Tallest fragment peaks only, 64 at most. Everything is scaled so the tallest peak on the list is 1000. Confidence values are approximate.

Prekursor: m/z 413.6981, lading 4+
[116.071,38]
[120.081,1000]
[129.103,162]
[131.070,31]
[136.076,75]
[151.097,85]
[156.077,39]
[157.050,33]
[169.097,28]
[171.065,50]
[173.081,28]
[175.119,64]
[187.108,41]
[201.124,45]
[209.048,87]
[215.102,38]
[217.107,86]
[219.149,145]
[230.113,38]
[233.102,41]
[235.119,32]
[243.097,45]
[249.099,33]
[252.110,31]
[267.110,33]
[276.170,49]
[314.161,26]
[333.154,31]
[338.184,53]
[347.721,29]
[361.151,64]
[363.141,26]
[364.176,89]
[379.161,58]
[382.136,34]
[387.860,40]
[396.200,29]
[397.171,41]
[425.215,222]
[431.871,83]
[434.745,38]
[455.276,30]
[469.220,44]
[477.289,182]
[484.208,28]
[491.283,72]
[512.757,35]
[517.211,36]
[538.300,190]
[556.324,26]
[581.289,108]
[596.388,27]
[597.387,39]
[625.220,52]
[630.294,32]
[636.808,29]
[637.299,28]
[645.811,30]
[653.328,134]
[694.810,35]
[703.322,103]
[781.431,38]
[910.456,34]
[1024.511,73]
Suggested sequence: FVDEHNEKN(deam)LSYR [99%]
Calculated mass: 1650.7638 Da
Mass error: -0.3 ppm
Cleavages seen: 11 of 12
Measured neutral mass: 1650.763 Da
Residues whose order the peaks leave open: F1-V2
Marked peaks: 175.119 y1; 338.184 y2; 425.215 y3; 538.300 y4; 653.328 y5; 781.431 y6; 910.456 y7; 1024.511 y8; 512.757 y8²⁺; 581.289 y9²⁺; 387.860 y9³⁺; 645.811 y10²⁺; 703.322 y11²⁺; 469.220 y11³⁺; 636.808 y10-H2O²⁺; 637.299 y10-NH3²⁺; 694.810 y11-NH3²⁺; 219.149 a2; 187.108 internal VD-CO; 201.124 internal LS; 215.102 internal VD; 249.099 internal EH-H2O; 252.110 internal HN; 267.110 internal EH; 382.136 internal DEH; 120.081 imm F; 136.076 imm Y

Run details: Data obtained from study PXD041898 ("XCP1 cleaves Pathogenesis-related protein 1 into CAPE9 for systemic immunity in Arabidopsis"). The biological material was derived from Arabidopsis thaliana. Recorded for this sample: material: Leaf; genotype: wild type; treatment: salicylic acid. enzyme=trypsin. The instrument in this experiment was Q Exactive HF.